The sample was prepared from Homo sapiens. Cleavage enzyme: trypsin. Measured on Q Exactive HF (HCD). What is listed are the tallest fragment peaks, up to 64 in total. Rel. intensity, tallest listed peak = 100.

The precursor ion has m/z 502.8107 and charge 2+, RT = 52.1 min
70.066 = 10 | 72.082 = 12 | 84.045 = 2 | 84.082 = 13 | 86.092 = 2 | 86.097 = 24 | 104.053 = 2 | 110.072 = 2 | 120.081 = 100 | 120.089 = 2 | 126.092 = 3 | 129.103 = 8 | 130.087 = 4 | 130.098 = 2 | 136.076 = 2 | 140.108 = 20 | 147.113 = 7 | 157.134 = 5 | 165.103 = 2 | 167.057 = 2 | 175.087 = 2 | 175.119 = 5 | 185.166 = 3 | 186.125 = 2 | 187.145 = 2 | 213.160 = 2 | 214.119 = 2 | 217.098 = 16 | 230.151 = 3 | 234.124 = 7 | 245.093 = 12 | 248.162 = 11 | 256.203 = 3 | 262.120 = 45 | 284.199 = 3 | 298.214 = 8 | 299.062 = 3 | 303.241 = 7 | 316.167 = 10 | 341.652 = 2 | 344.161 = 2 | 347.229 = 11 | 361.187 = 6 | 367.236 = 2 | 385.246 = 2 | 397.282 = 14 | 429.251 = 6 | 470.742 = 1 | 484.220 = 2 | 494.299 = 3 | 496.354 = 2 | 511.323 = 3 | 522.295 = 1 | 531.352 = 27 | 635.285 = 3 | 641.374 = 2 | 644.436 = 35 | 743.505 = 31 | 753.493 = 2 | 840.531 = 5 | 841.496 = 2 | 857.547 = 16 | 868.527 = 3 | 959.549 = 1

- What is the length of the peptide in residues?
  It has 8 residues.

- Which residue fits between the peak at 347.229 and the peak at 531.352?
  Gap of 184.123 observed, consistent with residue mass 184.121 for lysine (K) with propionylation.

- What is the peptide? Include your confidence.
  FNVLK[+56.0262]VTK [90%]

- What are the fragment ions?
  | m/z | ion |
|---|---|
| 72.08 | imm V |
| 84.08 | imm K-NH3 |
| 86.10 | imm L/I |
| 120.08 | imm F |
| 129.10 | y1-H2O |
| 130.09 | y1-NH3 |
| 147.11 | y1 |
| 185.17 | int(VL-CO) |
| 186.13 | int(NV-CO) |
| 213.16 | int(VL) |
| 214.12 | int(NV) |
| 230.15 | y2-H2O |
| 234.12 | a2 |
| 245.09 | b2-NH3 |
| 248.16 | y2 |
| 256.20 | int(K[+56.0262]V-CO) |
| 262.12 | b2 |
| 284.20 | int(K[+56.0262]V) |
| 298.21 | int(LK[+56.0262]) |
| 344.16 | b3-NH3 |
| 347.23 | y3 |
| 361.19 | b3 |
| 367.24 | int(K[+56.0262]VT-H2O) |
| 385.25 | int(K[+56.0262]VT) |
| 397.28 | int(VLK[+56.0262]) |
| 494.30 | p-NH3^2+ |
| 496.35 | int(VLK[+56.0262]V) |
| 511.32 | int(NVLK[+56.0262]) |
| 531.35 | y4 |
| 641.37 | b5-NH3 |
| 644.44 | y5 |
| 743.51 | y6 |
| 857.55 | y7 |